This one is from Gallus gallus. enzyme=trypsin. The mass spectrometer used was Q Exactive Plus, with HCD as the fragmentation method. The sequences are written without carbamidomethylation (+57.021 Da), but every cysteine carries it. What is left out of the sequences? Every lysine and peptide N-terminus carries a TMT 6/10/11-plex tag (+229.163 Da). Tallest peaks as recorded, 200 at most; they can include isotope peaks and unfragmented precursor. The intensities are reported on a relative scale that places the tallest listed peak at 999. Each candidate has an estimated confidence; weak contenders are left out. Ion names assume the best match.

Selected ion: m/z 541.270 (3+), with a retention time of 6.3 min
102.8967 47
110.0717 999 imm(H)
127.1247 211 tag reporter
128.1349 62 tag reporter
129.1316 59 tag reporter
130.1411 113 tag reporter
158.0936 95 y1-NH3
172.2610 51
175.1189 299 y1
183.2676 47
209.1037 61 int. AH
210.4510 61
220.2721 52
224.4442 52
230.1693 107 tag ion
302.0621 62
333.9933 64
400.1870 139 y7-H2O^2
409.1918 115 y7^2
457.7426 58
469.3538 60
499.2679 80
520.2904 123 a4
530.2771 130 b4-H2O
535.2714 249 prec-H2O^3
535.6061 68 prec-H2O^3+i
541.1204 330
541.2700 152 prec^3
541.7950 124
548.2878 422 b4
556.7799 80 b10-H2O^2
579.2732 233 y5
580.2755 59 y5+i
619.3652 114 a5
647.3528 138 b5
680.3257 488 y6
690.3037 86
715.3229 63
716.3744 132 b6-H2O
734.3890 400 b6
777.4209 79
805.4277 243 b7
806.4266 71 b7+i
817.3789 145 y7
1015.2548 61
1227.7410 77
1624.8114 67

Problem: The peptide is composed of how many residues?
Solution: The peptide is 14 residues long.

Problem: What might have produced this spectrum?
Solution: SSGSVSAHTSSTER 0.99

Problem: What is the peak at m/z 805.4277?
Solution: You are looking at b7 at m/z 805.4277, which corresponds to the first 7 residues (SSGSVSA), charge 1+.

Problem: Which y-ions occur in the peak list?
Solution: y1, y5, y6 and y7.

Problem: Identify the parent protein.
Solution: Zinc finger protein 462 (ZNF462, A0A8V0YNC3), residues 1201 to 1214.